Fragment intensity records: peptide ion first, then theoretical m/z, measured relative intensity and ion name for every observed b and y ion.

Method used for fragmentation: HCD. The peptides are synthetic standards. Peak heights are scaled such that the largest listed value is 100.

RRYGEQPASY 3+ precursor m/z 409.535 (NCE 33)
157.108 1 "b2++"
182.081 45 "y1+"
267.151 1 "b4++"
269.113 18 "y2+"
331.672 32 "b5++"
395.701 100 "b6++"
444.228 42 "b7++"
479.746 30 "b8++"
523.262 9 "b9++"
533.294 1 "b4+"
662.337 5 "b5+"
790.395 5 "b6+"
887.448 2 "b7+"

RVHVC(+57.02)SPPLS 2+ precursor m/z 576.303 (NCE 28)
106.050 1 "y1+"
110.071 6 "H immonium"
219.134 1 "y2+"
256.177 5 "b2+"
316.187 17 "y3+"
326.671 3 "b5++"
370.187 33 "b6++"
393.236 15 "b3+"
413.239 100 "y4+"
418.713 71 "b7++"
467.240 49 "b8++"
492.304 24 "b4+"
500.271 10 "y5+"
523.782 37 "b9++"
652.335 21 "b5+"
660.302 3 "y6+"
739.367 80 "b6+"
759.371 2 "y7+"
836.420 5 "b7+"
896.429 2 "y8+"
1046.556 2 "b9+"

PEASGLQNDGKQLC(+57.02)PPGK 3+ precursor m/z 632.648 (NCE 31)
147.113 8 "y1+"
204.134 5 "y2+"
227.103 55 "b2+"
298.140 19 "b3+"
301.187 24 "y3+"
385.172 6 "b4+"
398.240 100 "y4+"
442.193 4 "b5+"
464.258 2 "y8++"
492.768 10 "y9++"
549.265 3 "b11++"
550.282 2 "y10++"
555.277 9 "b6+"
558.270 19 "y5+"
607.303 5 "y11++"
613.294 10 "b12++"
669.836 2 "b13++"
671.333 16 "y12++"
671.354 16 "y6+"
683.336 4 "b7+"
727.875 7 "y13++"
749.851 3 "b14++"
756.385 15 "y14++"
798.378 3 "b15++"
799.413 18 "y7+"
799.901 26 "y15++"
835.420 65 "y16++"
899.941 32 "y17++"
912.406 7 "b9+"
984.530 7 "y9+"
1097.522 3 "b11+"
1099.556 3 "y10+"
1213.599 7 "y11+"

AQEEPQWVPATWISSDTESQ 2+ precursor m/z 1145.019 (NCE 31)
147.076 26 "y1+"
200.103 31 "b2+"
234.108 62 "y2+"
329.146 19 "b3+"
363.151 9 "y3+"
458.188 30 "b4+"
683.299 19 "b6+"
753.290 21 "y7+"
866.374 20 "y8+"
869.379 47 "b7+"
968.447 86 "b8+"
1052.453 20 "y9+"
1321.591 100 "y12+"

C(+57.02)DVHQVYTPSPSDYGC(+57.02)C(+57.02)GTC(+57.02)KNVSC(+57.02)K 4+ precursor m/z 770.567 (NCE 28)
147.113 8 "y1+"
276.065 6 "b2+"
307.143 9 "y2+"
370.163 11 "b6++"
394.175 14 "y3+"
451.695 7 "b7++"
502.219 11 "b8++"
512.192 9 "b4+"
527.244 6 "y9++"
631.585 56 "y16+++"
640.251 27 "b5+"
715.786 9 "y12++"
735.382 7 "y6+"
739.319 58 "b6+"
797.317 24 "y13++"
854.831 17 "y14++"
898.347 25 "y15++"
902.379 27 "y23+++"
902.383 27 "b7+"
946.873 100 "y16++"
990.389 22 "y17++"
1003.430 17 "b8+"
1038.916 59 "y18++"
1187.515 7 "b10+"

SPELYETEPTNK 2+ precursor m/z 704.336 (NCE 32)
147.113 5 "y1+"
185.092 45 "b2+"
261.156 16 "y2+"
314.135 97 "b3+"
345.177 1 "y6++"
362.203 6 "y3+"
427.219 27 "b4+"
459.256 100 "y4+"
491.230 1 "y8++"
588.299 10 "y5+"
590.282 6 "b5+"
660.820 12 "y11++"
689.346 29 "y6+"
719.325 5 "b6+"
818.389 35 "y7+"
820.372 2 "b7+"
949.415 2 "b8+"
981.452 66 "y8+"
1094.536 29 "y9+"
1223.579 14 "y10+"

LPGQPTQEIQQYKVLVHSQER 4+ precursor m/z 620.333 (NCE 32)
175.119 23 "y1+"
211.144 11 "b2+"
268.166 5 "b3+"
328.659 22 "y5++"
378.193 8 "y6++"
396.224 32 "b4+"
420.235 4 "y10+++"
432.220 7 "y3+"
434.735 7 "y7++"
519.252 46 "y4+"
543.302 8 "y13+++"
548.317 7 "y9++"
594.325 7 "b6+"
629.849 22 "y10++"
656.311 41 "y5+"
693.878 14 "y11++"
695.036 100 "y17+++"
722.383 9 "b7+"
755.379 24 "y6+"
756.396 10 "b13++"
757.907 26 "y12++"
789.080 10 "y20+++"
805.930 8 "b14++"
814.449 19 "y13++"
851.426 38 "b8+"
868.464 23 "y7+"
878.971 19 "y14++"
943.000 13 "y15++"
967.532 22 "y8+"
993.524 15 "y16++"
1042.050 32 "y17++"

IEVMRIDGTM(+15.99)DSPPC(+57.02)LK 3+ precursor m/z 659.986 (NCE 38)
147.113 31 "y1+"
243.134 68 "b2+"
259.144 2 "y4++"
260.197 19 "y2+"
307.670 8 "y5++"
342.202 5 "b3+"
420.228 12 "y3+"
473.243 2 "b4+"
517.280 55 "y4+"
614.333 100 "y5+"
629.344 10 "b5+"
701.365 38 "y6+"
742.428 2 "b6+"
753.358 3 "y13++"
816.392 12 "y7+"
818.878 3 "y14++"
857.455 13 "b7+"
868.412 9 "y15++"
914.476 7 "b8+"
932.934 3 "y16++"
1015.524 5 "b9+"

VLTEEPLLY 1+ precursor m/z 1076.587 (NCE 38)
182.081 21 "y1+"
213.160 100 "b2+"
295.165 87 "y2+"
314.207 41 "b3+"
408.249 10 "y3+"
443.250 14 "b4+"
505.302 29 "y4+"
572.293 8 "b5+"
669.345 10 "b6+"
782.429 3 "b7+"

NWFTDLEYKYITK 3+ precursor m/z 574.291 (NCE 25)
147.113 1 "y1+"
248.160 2 "y2+"
301.130 11 "b2+"
361.245 1 "y3+"
408.237 2 "y6++"
448.198 2 "b3+"
472.758 1 "y7++"
524.308 2 "y4+"
529.300 5 "y8++"
586.814 5 "y9++"
637.337 30 "y10++"
652.403 1 "y5+"
710.872 100 "y11++"
803.911 7 "y12++"
815.466 3 "y6+"
944.509 2 "y7+"
1057.593 1 "y8+"
1172.620 2 "y9+"
1273.667 1 "y10+"

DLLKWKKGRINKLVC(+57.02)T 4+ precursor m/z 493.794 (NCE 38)
120.066 100 "y1+"
229.118 69 "b2+"
280.096 84 "y2+"
342.202 11 "b3+"
392.739 6 "b6++"
485.298 5 "b8++"
494.309 21 "b12+++"
501.626 7 "y12+++"
530.800 14 "y9++"
532.003 17 "b13+++"
544.324 27 "y13+++"
563.348 17 "b9++"
582.019 33 "y14+++"
594.848 27 "y10++"
656.377 12 "b5+"
658.895 26 "y11++"
740.959 30 "b12++"
751.935 45 "y12++"
797.501 17 "b13++"
815.982 8 "y13++"

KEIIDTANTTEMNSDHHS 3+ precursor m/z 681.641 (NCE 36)
106.050 9 "y1+"
243.109 91 "y2+"
258.145 30 "b2+"
291.617 3 "y5++"
348.638 14 "y6++"
350.697 4 "b6++"
371.229 59 "b3+"
380.168 100 "y3+"
386.216 4 "b7++"
414.159 13 "y7++"
443.237 8 "b8++"
478.680 5 "y8++"
484.313 50 "b4+"
493.761 14 "b9++"
495.195 20 "y4+"
529.204 7 "y9++"
579.728 5 "y10++"
582.227 44 "y5+"
599.340 40 "b5+"
696.270 83 "y6+"
700.388 37 "b6+"
771.425 76 "b7+"
827.310 77 "y7+"
885.468 39 "b8+"
956.353 51 "y8+"
957.910 8 "y17++"
986.515 10 "b9+"
1057.400 39 "y9+"
1087.563 4 "b10+"
1158.448 12 "y10+"
1216.606 6 "b11+"
1272.491 6 "y11+"

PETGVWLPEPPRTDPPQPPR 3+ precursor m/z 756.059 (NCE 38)
175.119 6 "y1+"
227.103 26 "b2+"
272.172 4 "y2+"
328.150 6 "b3+"
369.224 6 "y3+"
385.172 6 "b4+"
484.240 5 "b5+"
594.336 1 "y5+"
629.339 13 "y11++"
670.320 2 "b6+"
691.389 100 "y6+"
742.386 8 "y13++"
783.404 2 "b7+"
798.928 4 "y14++"
891.968 5 "y15++"
907.463 4 "y8+"
941.502 1 "y16++"
1020.537 4 "y18++"

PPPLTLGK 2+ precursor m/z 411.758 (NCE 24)
147.113 9 "y1+"
195.113 10 "b2+"
204.134 6 "y2+"
314.705 14 "y6++"
317.218 2 "y3+"
363.231 100 "y7++"
405.250 1 "b4+"
418.266 3 "y4+"
506.297 2 "b5+"
531.350 2 "y5+"
619.381 2 "b6+"
628.403 38 "y6+"
676.403 2 "b7+"
725.456 38 "y7+"